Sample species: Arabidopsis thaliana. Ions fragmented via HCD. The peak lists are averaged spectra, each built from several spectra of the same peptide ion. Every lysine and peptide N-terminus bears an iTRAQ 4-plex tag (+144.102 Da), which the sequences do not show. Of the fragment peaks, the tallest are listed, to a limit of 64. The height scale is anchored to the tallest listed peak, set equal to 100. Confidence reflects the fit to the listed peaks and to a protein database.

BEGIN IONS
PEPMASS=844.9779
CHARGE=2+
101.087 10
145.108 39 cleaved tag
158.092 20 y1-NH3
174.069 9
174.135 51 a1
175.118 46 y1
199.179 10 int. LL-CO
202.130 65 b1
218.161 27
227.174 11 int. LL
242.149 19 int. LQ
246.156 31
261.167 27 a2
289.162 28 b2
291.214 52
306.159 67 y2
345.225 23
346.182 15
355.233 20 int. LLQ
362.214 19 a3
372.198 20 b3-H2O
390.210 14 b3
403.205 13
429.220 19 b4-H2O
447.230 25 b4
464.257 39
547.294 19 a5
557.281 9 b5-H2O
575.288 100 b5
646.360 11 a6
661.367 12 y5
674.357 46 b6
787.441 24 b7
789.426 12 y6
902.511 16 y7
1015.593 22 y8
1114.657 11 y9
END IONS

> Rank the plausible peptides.
1) GSTGQVLLQLLEMR, 99%

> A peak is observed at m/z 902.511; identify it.
Assignment for m/z 902.511: y7, i.e. the last 7 residues (LQLLEMR), charge 1+.

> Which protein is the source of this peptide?
Small ribosomal subunit protein uS4c (rps4, P56799), residues 77 to 90.

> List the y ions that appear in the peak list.
y1, y2, y5, y6, y7, y8 and y9.